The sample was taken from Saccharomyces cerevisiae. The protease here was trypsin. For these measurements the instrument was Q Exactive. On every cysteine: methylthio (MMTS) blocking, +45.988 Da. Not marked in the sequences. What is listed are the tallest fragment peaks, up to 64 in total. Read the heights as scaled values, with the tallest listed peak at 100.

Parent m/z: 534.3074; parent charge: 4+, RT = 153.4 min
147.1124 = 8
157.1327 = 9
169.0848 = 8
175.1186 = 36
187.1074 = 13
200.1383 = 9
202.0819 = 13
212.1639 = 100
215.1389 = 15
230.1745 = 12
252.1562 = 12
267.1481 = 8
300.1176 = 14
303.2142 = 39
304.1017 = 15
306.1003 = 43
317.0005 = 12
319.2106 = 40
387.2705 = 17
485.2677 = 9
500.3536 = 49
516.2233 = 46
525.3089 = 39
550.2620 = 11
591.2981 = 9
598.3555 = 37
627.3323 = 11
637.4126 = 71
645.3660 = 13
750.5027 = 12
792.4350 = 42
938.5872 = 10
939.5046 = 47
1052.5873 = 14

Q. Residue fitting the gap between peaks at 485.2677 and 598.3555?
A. The residue mass of leucine or isoleucine (L/I) is 113.0841, which matches the gap of 113.0878.

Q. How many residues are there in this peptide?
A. The peptide has 18 residues.

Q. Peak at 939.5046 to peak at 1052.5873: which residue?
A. Gap 113.0827: leucine or isoleucine (L/I), residue mass 113.0841.

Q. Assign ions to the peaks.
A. y1 = 175.1186 | y2 = 303.2142 | b4 = 485.2677 | b5 = 598.3555 | y10²⁺ = 627.3323 | y5 = 645.3660 | y6 = 792.4350 | y7 = 939.5046 | y8 = 1052.5873

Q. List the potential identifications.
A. IKENIVALSNLFFLNDKR
Match confidence: 99%

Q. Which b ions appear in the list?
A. b4 and b5.